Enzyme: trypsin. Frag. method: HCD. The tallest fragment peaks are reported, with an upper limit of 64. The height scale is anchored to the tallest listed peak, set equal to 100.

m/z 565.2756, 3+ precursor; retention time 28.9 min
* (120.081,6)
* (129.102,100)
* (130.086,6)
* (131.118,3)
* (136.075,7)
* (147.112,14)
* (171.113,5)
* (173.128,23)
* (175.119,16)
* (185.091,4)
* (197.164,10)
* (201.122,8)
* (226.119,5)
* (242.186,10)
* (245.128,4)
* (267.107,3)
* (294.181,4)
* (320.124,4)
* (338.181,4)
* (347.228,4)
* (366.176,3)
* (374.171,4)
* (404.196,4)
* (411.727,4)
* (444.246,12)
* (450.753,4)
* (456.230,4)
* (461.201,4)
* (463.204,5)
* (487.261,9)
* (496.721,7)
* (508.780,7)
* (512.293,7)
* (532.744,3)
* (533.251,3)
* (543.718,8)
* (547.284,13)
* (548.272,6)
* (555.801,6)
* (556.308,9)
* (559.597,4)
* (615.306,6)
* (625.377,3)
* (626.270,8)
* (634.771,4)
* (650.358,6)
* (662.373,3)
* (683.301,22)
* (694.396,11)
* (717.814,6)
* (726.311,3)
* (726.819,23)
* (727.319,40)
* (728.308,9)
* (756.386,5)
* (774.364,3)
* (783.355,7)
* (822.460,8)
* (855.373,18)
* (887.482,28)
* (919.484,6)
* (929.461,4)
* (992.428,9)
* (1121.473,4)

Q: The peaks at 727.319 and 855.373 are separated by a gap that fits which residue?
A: The gap comes to 128.054. The residue that fits is glutamine (Q), residue mass 128.059.

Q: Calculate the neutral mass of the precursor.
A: The neutral mass is 1692.805 Da, from (m/z − 1.00728) × 3.

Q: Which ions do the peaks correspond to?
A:
Imm-F	120.081
Imm-Y	136.075
y1+	175.119
b2+	242.186
internal PFE	374.171
internal SPFE	461.201
y3+	463.204
y7++	496.721
b5-NH3+	556.308
precursor-NH3+++	559.597
y4+	626.270
y9++	634.771
y10++	683.301
y11-H2O++	717.814
y11++	726.819
y5+	727.319
y12-H2O++	774.364
y12++	783.355
y6+	855.373
y7+	992.428
y8+	1121.473

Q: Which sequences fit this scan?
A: KISPFEHQTYC(+57.02)QR
P(correct): 0.99

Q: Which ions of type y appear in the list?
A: y1, y3, y4, y5, y6, y7, y8, y9, y10, y11 and y12.